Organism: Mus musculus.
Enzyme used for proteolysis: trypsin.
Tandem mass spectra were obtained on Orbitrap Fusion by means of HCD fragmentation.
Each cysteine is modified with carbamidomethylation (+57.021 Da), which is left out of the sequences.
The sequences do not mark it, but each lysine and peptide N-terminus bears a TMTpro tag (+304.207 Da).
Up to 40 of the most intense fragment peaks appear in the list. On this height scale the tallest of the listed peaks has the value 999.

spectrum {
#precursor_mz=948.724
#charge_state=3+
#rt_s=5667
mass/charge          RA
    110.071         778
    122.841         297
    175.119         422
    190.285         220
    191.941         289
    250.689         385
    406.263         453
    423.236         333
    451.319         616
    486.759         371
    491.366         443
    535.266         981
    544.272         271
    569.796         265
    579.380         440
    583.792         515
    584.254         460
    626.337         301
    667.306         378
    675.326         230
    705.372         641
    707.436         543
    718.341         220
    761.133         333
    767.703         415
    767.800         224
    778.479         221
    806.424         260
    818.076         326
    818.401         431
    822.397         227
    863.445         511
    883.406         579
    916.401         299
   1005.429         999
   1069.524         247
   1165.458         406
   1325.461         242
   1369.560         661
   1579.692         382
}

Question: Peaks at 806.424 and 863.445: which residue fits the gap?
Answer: The residue mass of glycine (G) is 57.021, which matches the gap of 57.021.

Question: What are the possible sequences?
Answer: TPSDTGHS(ph)PIGFCPGS(ph)DEDFTR (very strong, 99%)

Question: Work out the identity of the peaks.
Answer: y9-H3PO4 = 1005.43, b8-H3PO4^2 = 535.27, immonium H = 110.07, y12-H3PO4 = 1369.56, b4 = 705.37, b9-H3PO4^2 = 583.79, b6 = 863.45, b8^2 = 584.25, b1 = 406.26, y1 = 175.12, y10-H3PO4 = 1165.46, y14-H3PO4 = 1579.69, y5 = 667.31, y3 = 423.24, b5 = 806.42, b8-H3PO4 = 1069.52, b13-H3PO4^2 = 822.40

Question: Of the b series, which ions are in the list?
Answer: b1, b4, b5, b6 and b8.

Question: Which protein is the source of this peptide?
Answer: Syntabulin (Sybu, Q8BHS8), residues 96 to 117.

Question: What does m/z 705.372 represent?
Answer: Ion b4 is the peak at m/z 705.372: the first 4 residues (TPSD), charge 1+.

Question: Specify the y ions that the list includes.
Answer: y1, y3 and y5.